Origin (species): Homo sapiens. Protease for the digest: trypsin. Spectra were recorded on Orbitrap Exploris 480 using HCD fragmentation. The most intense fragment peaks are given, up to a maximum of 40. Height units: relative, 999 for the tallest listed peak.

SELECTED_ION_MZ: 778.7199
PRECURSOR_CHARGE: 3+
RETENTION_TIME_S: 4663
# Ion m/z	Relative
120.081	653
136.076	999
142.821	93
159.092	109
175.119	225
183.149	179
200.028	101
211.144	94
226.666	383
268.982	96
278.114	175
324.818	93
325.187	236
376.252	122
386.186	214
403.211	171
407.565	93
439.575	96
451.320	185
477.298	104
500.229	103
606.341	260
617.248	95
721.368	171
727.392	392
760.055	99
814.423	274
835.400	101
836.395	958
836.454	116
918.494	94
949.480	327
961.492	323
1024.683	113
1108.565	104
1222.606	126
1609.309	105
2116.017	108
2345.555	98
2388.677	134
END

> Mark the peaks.
F immonium = 120.081, Y immonium = 136.076, y(1) = 175.119, int PL-CO = 183.149, int PL = 211.144, int YN = 278.114, int PLN = 325.187, b(1) = 376.252, y(3)-NH3 = 386.186, y(3) = 403.211, b(2) = 477.298, y(4)-NH3 = 500.229, b(3) = 606.341, b(4) = 721.368, y(6) = 727.392, y(7) = 814.423, b(5) = 836.395, b(6) = 949.480, y(8) = 961.492, y(9) = 1108.565, y(10) = 1222.606

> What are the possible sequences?
(tmtpro)-ATEN(deam)DIYNFFSPLNPMR 99%

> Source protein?
Heterogeneous nuclear ribonucleoprotein H2 (HNRNPH2, P55795), residues 300 to 316.

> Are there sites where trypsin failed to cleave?
No site was missed.

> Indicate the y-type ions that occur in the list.
y1, y3, y6, y7, y8, y9 and y10.